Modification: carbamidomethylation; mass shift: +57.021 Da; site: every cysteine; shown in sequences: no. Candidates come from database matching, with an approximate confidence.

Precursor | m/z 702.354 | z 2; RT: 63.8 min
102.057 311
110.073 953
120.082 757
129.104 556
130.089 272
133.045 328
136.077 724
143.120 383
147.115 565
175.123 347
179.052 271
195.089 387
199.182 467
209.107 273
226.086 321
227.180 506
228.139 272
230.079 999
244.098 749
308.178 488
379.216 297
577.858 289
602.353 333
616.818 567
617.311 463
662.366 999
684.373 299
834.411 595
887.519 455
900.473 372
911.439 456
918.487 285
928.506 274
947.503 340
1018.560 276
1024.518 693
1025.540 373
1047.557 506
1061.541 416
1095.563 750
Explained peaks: 230.079 = b2+; 662.366 = y6+; 834.411 = y8+; 147.115 = y1+; 129.104 = y1-H2O+; 1061.541 = y10+; 947.503 = y9+; 130.089 = y1-NH3+
Match: DNINLGDPSSMLK
Est. probability: 99%
Monoisotopic mass: 1402.6762 Da
Matched intensity: 25%
Cleavages seen: 6 of 12
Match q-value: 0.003
From protein: HEAT repeat-containing protein 1 (HEATR1, Q9H583)
Protein positions: 670-682
Organism: Homo sapiens
Precursor neutral mass: 1402.693 Da

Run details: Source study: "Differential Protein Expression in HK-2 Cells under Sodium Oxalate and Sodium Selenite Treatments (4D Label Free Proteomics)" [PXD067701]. Taxon: Homo sapiens. Conditions of this sample: strain: HK-2; material: cells. For digestion, trypsin was used. Mass spectrometer Q Exactive, fragmentation HCD.